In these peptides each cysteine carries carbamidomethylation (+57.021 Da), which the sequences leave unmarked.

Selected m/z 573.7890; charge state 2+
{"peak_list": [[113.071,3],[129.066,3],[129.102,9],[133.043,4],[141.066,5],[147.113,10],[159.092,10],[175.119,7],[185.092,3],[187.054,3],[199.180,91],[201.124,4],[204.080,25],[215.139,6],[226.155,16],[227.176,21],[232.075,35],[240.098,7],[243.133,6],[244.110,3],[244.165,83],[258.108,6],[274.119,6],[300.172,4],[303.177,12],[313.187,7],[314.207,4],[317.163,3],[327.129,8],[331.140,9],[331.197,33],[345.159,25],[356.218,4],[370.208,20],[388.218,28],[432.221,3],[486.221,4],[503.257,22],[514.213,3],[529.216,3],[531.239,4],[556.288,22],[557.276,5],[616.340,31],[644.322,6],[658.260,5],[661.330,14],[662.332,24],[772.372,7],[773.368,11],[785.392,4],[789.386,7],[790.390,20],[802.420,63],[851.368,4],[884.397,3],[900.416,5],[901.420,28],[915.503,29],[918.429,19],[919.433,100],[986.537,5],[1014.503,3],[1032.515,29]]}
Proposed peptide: CAIWLAEQR
ID confidence: confident, 99%
Other candidates: none in contention
Chemical formula: C50H79N15O14S; Share of listed intensity explained: 28%; Bonds covered: 8 of 8; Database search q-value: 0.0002
Annotation:
* 175.119 = y1
* 303.177 = y2
* 432.221 = y3
* 503.257 = y4
* 616.340 = y5
* 802.420 = y6
* 915.503 = y7
* 986.537 = y8
* 232.075 = b2
* 345.159 = b3
* 531.239 = b4
* 644.322 = b5
* 785.392 = y6-NH3
* 133.043 = a1
* 204.080 = a2
* 317.163 = a3
* 159.092 = imm W

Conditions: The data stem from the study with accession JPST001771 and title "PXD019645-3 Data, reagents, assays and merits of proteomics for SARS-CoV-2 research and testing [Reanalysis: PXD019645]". Recorded for this sample: material: cells. The peptides come from proteins digested with trypsin. Instrument | Orbitrap Fusion Lumos.